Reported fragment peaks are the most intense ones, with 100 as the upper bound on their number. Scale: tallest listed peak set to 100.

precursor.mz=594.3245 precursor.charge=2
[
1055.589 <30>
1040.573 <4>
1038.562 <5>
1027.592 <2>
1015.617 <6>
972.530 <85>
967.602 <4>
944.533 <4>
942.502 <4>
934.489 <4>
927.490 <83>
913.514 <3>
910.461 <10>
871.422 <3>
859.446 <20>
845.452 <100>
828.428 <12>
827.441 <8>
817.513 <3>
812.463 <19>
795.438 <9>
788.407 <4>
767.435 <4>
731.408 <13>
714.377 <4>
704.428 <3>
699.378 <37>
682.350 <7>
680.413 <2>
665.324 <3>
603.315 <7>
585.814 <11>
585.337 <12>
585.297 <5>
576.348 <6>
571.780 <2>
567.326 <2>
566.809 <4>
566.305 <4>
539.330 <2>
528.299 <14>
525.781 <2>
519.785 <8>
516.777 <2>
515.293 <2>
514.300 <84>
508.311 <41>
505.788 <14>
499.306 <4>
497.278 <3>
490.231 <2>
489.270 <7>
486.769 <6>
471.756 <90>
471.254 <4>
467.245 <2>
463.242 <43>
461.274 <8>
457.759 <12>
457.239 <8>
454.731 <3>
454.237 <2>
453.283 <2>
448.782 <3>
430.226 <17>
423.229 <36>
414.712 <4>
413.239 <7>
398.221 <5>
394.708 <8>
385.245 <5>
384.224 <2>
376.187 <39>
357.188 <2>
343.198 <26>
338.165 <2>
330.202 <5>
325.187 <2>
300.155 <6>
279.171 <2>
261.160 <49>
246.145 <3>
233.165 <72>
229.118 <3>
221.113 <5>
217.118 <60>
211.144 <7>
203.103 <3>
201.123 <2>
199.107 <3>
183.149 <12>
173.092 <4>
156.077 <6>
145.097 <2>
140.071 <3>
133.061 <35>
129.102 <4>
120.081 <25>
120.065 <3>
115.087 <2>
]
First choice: FLDLNKNPIN (confidence 0.99)
Modified residues: none; Precursor mass error: -0.1 ppm; Explained intensity: 64%; Backbone bonds with an ion: 9 of 9; Precursor neutral mass: 1186.634 Da; Order taken from the database: none
Ion assignments: 845.452 = b7; 471.756 = b8^2; 927.490 = y8; 233.165 = a2; 261.160 = b2; 463.242 = b8-NH3^2; 376.187 = b3; 699.378 = y6; 423.229 = b7^2; 133.061 = y1; 1055.589 = b9; 343.198 = y3; 120.081 = imm(F); 812.463 = y7; 528.299 = b9^2; 731.408 = b6; 183.149 = int PI-CO; 585.337 = y5; 828.428 = b7-NH3; 585.814 = precursor-NH3^2; 910.461 = y8-NH3; 795.438 = y7-NH3; 519.785 = b9-NH3^2; 457.239 = y4; 461.274 = a4; 827.441 = b7-H2O; 682.350 = y6-NH3; 489.270 = b4; 603.315 = b5; 211.144 = int PI; 398.221 = y7-NH3^2; 1038.562 = b9-NH3; 942.502 = b8; 414.712 = b7-NH3^2; 714.377 = b6-NH3; 471.254 = int DLNK; 1040.573 = y9; 246.145 = y2; 229.118 = y2-NH3; 357.188 = int NKN; 325.187 = y3-H2O; 453.283 = int KNPI; 1027.592 = a9

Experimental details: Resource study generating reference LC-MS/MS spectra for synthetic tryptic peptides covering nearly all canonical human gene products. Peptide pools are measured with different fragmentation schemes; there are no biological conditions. The sample: run type: standard. Frag. method: HCD. These are synthetic peptides, not a digest.